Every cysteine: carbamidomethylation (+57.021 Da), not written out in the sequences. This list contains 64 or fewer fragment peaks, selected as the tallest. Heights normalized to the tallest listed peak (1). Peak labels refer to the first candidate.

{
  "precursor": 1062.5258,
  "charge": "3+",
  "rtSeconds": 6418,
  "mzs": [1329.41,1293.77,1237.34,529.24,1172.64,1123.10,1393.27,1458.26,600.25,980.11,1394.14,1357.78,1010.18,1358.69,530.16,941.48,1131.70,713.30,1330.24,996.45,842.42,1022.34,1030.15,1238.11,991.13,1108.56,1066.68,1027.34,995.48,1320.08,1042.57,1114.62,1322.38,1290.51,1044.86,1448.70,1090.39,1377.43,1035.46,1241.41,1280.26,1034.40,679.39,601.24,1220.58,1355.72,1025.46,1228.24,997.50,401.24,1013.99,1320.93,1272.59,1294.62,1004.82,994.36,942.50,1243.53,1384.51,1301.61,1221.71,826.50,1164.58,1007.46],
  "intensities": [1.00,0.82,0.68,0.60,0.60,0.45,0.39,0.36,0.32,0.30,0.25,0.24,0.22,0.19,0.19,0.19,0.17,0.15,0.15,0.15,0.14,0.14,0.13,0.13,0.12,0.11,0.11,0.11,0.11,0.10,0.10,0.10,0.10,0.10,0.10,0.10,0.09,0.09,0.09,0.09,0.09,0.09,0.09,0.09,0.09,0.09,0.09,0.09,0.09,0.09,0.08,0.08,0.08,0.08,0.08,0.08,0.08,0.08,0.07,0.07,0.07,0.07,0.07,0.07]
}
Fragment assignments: 401.24 y3 or b4 | 529.24 y5 | 530.16 y5 isotope | 600.25 y6 | 601.24 y6 isotope | 713.30 y7 | 842.42 y8 | 941.48 y9 | 942.50 y9 isotope | 1010.18 b19++ | 1066.68 b20++ | 1090.39 b10 | 1123.10 b21++ | 1172.64 b22++ | 1228.24 b23-H2O++ | 1237.34 b23++ | 1272.59 b12-H2O | 1290.51 b12 | 1293.77 b24++ | 1320.08 b25-H2O++ | 1329.41 b25++ | 1357.78 b26++ | 1377.43 b13 | 1393.27 y26++ or b27++ | 1448.70 b14 or b28-H2O++
Rank 1: ALTDCLNSSQEASAQEALELLVELAGAEPR
P(correct): 90%
Next best: -
Mods: only the fixed ones
Calculated mass: 3184.5558 Da
Precursor mass error: -0.1 ppm
Intensity explained: 61%
Bond coverage: 11 of 29
Measured neutral mass: 3184.556 Da
Order taken from the database: A1-Q10, E11-A12, A14-E19, A27-R30

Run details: The sample was digested using trypsin. The spectra were recorded with CID fragmentation. Fragments were measured at unit resolution, so match them within 0.5 m/z.